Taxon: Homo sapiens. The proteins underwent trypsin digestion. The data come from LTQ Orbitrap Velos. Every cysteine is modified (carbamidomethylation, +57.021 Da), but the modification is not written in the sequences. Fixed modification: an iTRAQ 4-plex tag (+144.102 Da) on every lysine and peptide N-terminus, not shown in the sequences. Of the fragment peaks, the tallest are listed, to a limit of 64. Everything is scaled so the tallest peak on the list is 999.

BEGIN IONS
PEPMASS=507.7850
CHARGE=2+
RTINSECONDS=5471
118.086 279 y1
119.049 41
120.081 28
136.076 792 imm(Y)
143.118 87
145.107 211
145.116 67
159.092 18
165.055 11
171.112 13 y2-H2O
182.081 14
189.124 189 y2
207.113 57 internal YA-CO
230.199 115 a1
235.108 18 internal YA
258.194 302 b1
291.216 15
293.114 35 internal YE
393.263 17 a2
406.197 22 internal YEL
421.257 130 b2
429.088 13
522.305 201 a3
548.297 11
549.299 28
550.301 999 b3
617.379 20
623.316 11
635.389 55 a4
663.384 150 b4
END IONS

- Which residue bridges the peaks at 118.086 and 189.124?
  The interval measures 71.038 and matches alanine (A), residue mass 71.037.

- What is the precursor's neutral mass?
  It comes to 1013.555 Da, via (m/z − 1.00728) × 2.

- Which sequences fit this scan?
  IYELYAV - 99%

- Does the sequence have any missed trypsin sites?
  There are none.

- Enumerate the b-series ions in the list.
  b1, b2, b3 and b4.